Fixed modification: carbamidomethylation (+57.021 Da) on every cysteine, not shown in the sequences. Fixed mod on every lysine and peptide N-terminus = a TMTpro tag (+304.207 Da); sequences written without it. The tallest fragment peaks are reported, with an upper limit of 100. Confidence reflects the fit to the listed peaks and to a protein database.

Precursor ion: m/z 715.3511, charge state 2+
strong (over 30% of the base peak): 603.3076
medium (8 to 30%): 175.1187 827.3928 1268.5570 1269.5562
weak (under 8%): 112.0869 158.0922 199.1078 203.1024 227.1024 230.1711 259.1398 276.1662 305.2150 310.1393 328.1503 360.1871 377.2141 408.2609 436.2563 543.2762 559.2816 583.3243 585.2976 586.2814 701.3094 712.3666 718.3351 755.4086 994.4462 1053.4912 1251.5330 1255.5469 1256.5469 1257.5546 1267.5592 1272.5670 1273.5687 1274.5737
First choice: MFEDPETTR
Match probability: 99%
Mods: only the fixed ones
Molecular formula: C55[13C]7H97N13[15N]2O21S
Calculated mass: 1428.6880 Da
Mass error: -0.2 ppm
Cleavages seen: 7 of 8
From protein: Eukaryotic translation initiation factor 3 subunit E (EIF3E, P60228)
Organism: Homo sapiens
Residues whose order the peaks leave open: P5-E6
Assigned peaks: y1 = 175.12 | y2 = 276.17 | y3 = 377.21 | y5 = 603.31 | y6 = 718.34 | y8 = 994.45 | b1 = 436.26 | b2 = 583.32 | b3 = 712.37 | b4 = 827.39 | b6 = 1053.49 | y1-NH3 = 158.09 | y2-NH3 = 259.14 | y3-NH3 = 360.19 | y5-H2O = 585.30 | y5-NH3 = 586.28 | y6-NH3 = 701.31 | a1 = 408.26 | int PE-CO = 199.11 | int TT = 203.10 | int PE = 227.10 | int PET-H2O = 310.14 | int PET = 328.15 | Imm-R-NH3 = 112.09 | tag ion = 305.22

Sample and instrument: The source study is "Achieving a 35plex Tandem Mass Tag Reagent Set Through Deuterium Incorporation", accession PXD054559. Sample origin: Homo sapiens. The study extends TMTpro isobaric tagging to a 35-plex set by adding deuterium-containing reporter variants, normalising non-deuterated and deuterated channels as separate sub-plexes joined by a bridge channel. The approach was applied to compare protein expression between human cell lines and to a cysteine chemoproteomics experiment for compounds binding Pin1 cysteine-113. Recorded for this sample: material: cells. Enzyme: trypsin. The data were collected using HCD fragmentation.